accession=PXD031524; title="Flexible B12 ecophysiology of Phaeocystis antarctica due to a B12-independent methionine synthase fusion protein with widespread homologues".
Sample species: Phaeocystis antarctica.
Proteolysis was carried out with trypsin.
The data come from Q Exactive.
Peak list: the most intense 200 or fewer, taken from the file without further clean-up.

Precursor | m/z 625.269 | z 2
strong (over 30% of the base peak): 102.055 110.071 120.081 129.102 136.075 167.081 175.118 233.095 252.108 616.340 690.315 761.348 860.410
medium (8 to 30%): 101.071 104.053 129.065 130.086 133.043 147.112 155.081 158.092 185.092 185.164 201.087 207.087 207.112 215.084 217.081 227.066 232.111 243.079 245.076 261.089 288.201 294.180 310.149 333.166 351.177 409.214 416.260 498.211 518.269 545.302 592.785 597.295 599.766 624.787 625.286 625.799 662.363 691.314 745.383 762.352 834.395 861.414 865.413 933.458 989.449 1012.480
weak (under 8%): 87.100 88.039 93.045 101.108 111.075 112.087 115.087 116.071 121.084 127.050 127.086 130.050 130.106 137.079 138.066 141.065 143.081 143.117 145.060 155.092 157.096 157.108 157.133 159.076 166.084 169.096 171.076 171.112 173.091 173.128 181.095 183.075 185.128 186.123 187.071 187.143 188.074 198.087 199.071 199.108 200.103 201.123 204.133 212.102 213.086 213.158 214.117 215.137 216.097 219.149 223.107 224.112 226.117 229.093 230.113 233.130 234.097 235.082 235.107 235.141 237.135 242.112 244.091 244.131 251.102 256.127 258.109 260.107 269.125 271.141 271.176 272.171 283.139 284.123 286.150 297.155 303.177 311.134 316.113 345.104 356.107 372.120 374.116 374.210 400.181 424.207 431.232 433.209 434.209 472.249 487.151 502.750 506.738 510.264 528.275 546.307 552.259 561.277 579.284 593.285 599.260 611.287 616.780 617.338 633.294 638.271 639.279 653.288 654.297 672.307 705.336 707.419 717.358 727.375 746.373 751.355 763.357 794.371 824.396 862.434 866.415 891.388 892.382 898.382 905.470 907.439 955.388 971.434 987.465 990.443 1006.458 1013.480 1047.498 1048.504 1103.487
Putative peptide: EMEDEAEQLR
Certainty: 99%
Other possibilities: none in contention
PTMs: none; Formula: C49H80N14O22S; Calculated monoisotopic mass: 1248.5292 Da; Share of listed intensity explained: 24%; Bonds covered: 8 of 9; Protein match: RRM domain-containing protein (PANT1444_LOCUS18701, A0A7S0ND95); Location: 37-46; Measured neutral mass: 1248.523 Da
Annotation:
  88.04 imm D
  101.07 imm Q
  102.06 a1
  104.05 imm M
  112.09 imm R-NH3
  157.11 y1-H2O
  158.09 y1-NH3
  175.12 y1
  233.10 a2
  234.10 a2 13C
  243.08 b2-H2O
  261.09 b2
  271.18 y2-NH3
  288.20 y2
  316.11 internal-DEA
  356.11 internal-EDE-H2O
  372.12 b3-H2O
  374.12 internal-EDE
  416.26 y3
  487.15 b4-H2O
  528.28 y4-NH3
  545.30 y4
  546.31 y4 13C
  616.34 y5
  617.34 y5 13C
  727.38 y6-H2O
  745.38 y6
  860.41 y7
  861.41 y7 13C
  971.43 y8-H2O
  989.45 y8
Looks chimeric with: ATHVTSPGGGFVAGDSGAGAR/3 at m/z 624.64, with b2 173.09, y3 303.18, b3 310.15, y5 431.23, b5 510.26, y6 518.27, b6 597.30, y7 633.29, y8 690.32, y9 761.35, b10 865.41, b11 1012.48